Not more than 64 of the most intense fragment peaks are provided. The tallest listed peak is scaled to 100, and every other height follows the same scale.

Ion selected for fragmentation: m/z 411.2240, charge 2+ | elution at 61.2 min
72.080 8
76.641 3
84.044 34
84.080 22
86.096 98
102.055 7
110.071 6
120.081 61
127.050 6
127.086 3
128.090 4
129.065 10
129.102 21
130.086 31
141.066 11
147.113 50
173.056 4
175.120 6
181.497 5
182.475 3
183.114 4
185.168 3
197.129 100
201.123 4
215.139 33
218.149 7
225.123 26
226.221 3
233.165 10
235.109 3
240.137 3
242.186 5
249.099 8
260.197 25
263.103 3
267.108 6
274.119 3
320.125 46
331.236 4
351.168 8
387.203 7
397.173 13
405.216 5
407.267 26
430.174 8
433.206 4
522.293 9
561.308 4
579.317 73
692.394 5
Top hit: ELGDFLK
Estimated confidence: firm
Mods: none
Calculated mass: 820.4331 Da
Error: +0.5 ppm
Matched intensity: 71%
Cleavages seen: 6 of 6
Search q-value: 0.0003
Observed mass: 820.433 Da
Order taken from the database: none
Explained peaks: 86.10 imm L/I | 579.32 y5 | 120.08 imm F | 147.11 y1 | 320.13 int GDF | 84.04 imm E-H2O | 215.14 a2 | 130.09 y1-NH3 | 407.27 y3 | 225.12 b2-H2O | 260.20 y2 | 84.08 imm K-NH3 | 129.10 y1-H2O | 397.17 b4-H2O | 522.29 y4 | 102.06 a1 | 692.39 y6 | 242.19 y2-H2O | 433.21 int LGDF | 173.06 int GD | 561.31 y5-H2O | 235.11 int DF-CO | 263.10 int DF

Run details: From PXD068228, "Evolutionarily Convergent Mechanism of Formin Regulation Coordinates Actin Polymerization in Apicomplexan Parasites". The origin of the sample is Toxoplasma gondii ME49. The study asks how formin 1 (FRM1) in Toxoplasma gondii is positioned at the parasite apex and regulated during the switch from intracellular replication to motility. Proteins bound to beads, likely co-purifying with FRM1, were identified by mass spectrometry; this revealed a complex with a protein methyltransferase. Experimental condition: strain: ME49; extract: in-gel tryptic digest. Digestion enzyme: trypsin. The peptides were measured on Orbitrap Eclipse.